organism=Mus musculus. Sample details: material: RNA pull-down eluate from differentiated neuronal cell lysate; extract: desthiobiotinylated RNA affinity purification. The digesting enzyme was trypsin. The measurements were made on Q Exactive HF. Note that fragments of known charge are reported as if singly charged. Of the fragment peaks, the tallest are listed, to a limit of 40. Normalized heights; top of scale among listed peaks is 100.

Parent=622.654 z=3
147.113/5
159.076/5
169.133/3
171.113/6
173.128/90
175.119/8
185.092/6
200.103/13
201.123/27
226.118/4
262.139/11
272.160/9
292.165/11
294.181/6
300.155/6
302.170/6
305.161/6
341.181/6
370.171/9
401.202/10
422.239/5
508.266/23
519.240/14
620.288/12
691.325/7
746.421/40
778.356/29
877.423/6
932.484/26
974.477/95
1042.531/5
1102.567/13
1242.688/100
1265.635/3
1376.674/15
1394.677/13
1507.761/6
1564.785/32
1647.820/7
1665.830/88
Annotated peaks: 147.113 y1 +K, 262.139 y2 +D, 519.240 y5 +GAE, 620.288 y6 +T, 691.325 y7 +A, 778.356 y8 +S, 877.423 y9 +V, 974.477 y10 +P, 1102.567 y11 +K, 1265.635 y12 +Y, 1394.677 y13 +E, 1507.761 y14 +I, 1564.785 y15 +G, 1665.830 y16 +T, 201.123 b2 +SL, 302.170 b3 +T, 1376.674 y13-H2O, 1647.820 y16-H2O, 341.181 b4-H2O, 173.128 a2, 159.076 TG internal, 171.113 GI internal, 272.160 LTG internal, 292.165 YK internal, 300.155 GIE internal, 401.202 TGIE internal
Peptide matches:
1) SLTGIEYKPVSATGAEDK: 0.99
Mods: none
Calculated monoisotopic mass: 1864.9418 Da
Intensity explained: 68%
Cleavages seen: 14 of 17
Species: Mus musculus
Order not fixed by the main ion series: S1-L2, G14-E16